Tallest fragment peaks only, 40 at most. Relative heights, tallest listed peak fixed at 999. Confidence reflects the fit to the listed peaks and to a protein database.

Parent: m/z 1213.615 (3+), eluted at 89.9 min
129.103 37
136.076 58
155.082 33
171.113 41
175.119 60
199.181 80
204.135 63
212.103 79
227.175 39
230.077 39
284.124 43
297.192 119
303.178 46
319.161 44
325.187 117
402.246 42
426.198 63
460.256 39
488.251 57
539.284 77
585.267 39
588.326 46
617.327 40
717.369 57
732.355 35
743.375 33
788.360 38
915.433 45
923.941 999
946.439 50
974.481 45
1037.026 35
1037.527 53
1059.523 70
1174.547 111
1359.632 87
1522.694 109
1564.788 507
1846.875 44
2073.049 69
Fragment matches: 175.119: y1 +R; 303.178: y2 +Q; 402.246: y3 +V; 588.326: y4 +W; 717.369: y5 +E; 946.439: y7 +ND; 1059.523: y8 +L; 1174.547: y9 +D; 1359.632: y11 +NA; 1522.694: y12 +Y; 1846.875: y16; 923.941: y16++; 2073.049: y18 +II; 1037.026: y18++; 915.433: y16-NH3++; 155.082: int(PG); 171.113: int(AV); 199.181: int(II-CO); 212.103: int(PGG); 227.175: int(II); 230.077: int(ND); 325.187: int(IPGG); 488.251: int(PGGIY); 136.076: imm(Y); 1037.527: y18++ isotope
Best hit: LAVALAWSPKEEDRIIPGGIYNADLNDEWVQR, probability 0.90
Modifications: none | Molecular formula: C164H252N44O50 | Share of listed intensity explained: 67% | Bond coverage: 12 of 31

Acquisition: Source species: Homo sapiens. The sample: material: saliva; clinical group: healthy; fraction: 6. MS2 fragmentation method: HCD.